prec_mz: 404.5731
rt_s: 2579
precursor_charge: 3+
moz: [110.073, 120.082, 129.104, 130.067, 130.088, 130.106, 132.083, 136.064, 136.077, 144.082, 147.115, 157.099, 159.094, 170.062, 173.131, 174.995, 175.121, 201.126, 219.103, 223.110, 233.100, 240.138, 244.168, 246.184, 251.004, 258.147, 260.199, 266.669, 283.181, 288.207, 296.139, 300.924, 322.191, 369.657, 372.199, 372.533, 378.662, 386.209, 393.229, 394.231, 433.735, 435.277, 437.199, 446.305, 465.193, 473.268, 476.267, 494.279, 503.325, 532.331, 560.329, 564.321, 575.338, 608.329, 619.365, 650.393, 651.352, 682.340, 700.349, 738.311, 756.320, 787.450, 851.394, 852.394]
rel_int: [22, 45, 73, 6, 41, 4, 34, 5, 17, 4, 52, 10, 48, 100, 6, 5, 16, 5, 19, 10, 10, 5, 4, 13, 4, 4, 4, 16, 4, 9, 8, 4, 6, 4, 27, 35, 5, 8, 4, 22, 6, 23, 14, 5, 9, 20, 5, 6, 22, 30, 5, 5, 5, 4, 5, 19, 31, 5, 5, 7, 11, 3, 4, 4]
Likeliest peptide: ALHATVSPFIR
Probability: 99%
PTMs: none
Molecular formula: C56H90N16O14
Theoretical neutral mass: 1210.6822 Da
Error: +12.5 ppm
Intensity explained: 20%
Cleavages seen: 8 of 10
Observed mass: 1210.697 Da
Order taken from the database: A1-H3
Fragment matches: imm H 110.073 | imm F 120.082 | y1 175.121 | y4++ 266.669 | y2 288.207 | b3 322.191 | b4 393.229 | y3 435.277 | b5-H2O 476.267 | b5 494.279 | y4 532.331 | b6-H2O 575.338 | y5 619.365

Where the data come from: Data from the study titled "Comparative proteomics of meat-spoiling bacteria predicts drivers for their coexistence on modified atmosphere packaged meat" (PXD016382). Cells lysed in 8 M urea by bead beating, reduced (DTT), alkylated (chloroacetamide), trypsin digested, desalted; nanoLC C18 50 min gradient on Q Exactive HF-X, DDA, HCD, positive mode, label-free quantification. Sample conditions: material: bacterial cells; medium: meat simulation medium; time: exponential growth phase. For digestion, trypsin was used. Mass spectrometer: Q Exactive HF-X. Fragmentation method: HCD.